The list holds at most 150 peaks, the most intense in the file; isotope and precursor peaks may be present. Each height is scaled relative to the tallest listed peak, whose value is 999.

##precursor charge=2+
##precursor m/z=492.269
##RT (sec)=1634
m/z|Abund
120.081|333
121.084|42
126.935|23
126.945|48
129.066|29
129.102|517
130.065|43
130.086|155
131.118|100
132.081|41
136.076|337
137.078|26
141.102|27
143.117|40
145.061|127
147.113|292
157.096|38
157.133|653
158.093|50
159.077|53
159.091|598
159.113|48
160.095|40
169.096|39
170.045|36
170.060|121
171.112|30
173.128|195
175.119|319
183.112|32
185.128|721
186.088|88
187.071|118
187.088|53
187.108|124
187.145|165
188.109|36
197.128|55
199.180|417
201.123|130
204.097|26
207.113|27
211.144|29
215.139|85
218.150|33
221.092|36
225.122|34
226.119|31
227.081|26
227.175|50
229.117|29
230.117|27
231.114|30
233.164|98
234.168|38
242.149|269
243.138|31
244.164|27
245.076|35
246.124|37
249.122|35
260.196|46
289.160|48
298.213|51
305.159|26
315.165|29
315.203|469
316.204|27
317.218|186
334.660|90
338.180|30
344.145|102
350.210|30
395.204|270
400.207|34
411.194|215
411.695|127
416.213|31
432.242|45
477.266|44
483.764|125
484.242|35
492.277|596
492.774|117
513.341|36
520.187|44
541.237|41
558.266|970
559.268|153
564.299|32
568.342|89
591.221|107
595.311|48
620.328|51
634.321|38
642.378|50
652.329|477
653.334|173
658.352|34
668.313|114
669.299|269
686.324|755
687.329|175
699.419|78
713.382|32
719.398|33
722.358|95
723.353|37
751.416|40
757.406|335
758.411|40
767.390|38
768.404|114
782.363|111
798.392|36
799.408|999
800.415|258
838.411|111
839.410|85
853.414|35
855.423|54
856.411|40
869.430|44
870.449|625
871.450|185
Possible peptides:
  LALQYGYR	secure, 99%
Elemental formula: C46H70N12O12 | Backbone bonds with an ion: 7 of 7 | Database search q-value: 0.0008
Ion assignments: Imm-Y = 136.076; Imm-Y 13C = 137.078; a2 = 157.133; y1-17 = 158.093; y1 = 175.119; b2 = 185.128; internal YG = 221.092; internal LQ = 242.149; b3 = 298.213; y2 = 338.180; y3 = 395.204; y6^2 = 400.207; y4-17 = 541.237; y4 = 558.266; y4 13C = 559.268; y5-17 = 669.299; y5 = 686.324; y5 13C = 687.329; y6 = 799.408; y6 13C = 800.415; y7-17 = 853.414; y7 = 870.449; y7 13C = 871.450

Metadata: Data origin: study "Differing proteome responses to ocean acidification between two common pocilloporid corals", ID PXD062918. Derived from Stylophora pistillata. Sample details: material: whole body tissue; treatment: seawater pCO2 ~940 ppm; time: 62 days; medium: seawater at 28 C; method: Q Exactive HF, label-free. For digestion, trypsin was used. The spectra were recorded with HCD fragmentation.